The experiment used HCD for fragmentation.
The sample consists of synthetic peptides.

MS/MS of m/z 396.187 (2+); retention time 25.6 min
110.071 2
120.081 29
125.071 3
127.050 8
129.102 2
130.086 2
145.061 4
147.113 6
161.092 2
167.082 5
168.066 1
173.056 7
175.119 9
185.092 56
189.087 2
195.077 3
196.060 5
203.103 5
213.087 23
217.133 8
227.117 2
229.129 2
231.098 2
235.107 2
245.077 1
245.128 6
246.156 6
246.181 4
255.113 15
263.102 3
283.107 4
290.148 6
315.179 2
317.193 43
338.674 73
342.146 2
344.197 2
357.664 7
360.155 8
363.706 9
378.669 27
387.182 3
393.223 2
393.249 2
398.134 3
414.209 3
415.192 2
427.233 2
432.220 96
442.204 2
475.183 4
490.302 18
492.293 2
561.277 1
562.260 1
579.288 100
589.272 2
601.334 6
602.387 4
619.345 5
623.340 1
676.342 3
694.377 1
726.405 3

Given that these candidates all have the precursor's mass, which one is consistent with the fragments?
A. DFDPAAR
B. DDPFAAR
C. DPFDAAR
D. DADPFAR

Pick C, DPFDAAR. Number of matched b and y ions: 7 for A, 6 for B, 11 for C and 5 for D.

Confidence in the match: almost certain
Peak identities: [(579.288, "y5"), (432.220, "y4"), (338.674, "y6^2"), (185.092, "a2"), (317.193, "y3"), (120.081, "immonium F"), (213.087, "b2"), (175.119, "y1"), (217.133, "internal PF-CO"), (360.155, "b3"), (290.148, "y5^2"), (246.156, "y2"), (245.128, "internal PF"), (475.183, "b4"), (676.342, "y6"), (263.102, "internal FD"), (387.182, "prec-H2O^2"), (414.209, "y4-H2O"), (195.077, "b2-H2O"), (342.146, "b3-H2O"), (235.107, "internal FD-CO"), (415.192, "y4-NH3"), (229.129, "y2-NH3"), (561.277, "y5-H2O"), (562.260, "y5-NH3")]